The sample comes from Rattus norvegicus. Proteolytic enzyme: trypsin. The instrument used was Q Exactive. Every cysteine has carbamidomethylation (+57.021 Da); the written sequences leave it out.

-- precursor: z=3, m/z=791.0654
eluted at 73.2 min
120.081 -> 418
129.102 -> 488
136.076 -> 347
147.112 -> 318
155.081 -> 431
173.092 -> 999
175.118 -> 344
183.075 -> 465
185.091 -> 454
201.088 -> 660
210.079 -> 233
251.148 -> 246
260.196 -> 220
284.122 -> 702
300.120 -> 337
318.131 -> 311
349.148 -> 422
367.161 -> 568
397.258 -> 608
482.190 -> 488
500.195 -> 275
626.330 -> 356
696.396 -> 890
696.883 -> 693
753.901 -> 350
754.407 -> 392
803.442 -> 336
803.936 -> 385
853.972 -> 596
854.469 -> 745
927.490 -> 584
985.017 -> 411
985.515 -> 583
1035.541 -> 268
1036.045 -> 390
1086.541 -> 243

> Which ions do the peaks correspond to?
y1 at 147.112 | y2 at 260.196 | y3 at 397.258 | y6 at 626.330 | y13²⁺ at 696.396 | y14²⁺ at 753.901 | y15²⁺ at 803.442 | y16²⁺ at 853.972 | y17²⁺ at 927.490 | y18²⁺ at 985.017 | y19²⁺ at 1035.541 | b2 at 201.088 | y1-H2O at 129.102 | b2-H2O at 183.075 | b3-H2O at 284.122 | b5-H2O at 500.195 | a2 at 173.092 | int(TTD-H2O) at 300.120 | int(TTD) at 318.131 | imm. F at 120.081 | y14²⁺ M+1 at 754.407 | y16²⁺ M+1 at 854.469 | y18²⁺ M+1 at 985.515 | y19²⁺ M+1 at 1036.045

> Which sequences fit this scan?
EATTDFTVDARPLTQVGGDHIK
Confidence: very strong

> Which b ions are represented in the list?
b2.

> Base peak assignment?
That peak, m/z 173.092, is a2: the first 2 residues (EA), charge 1+, minus CO.

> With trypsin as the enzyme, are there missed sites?
No.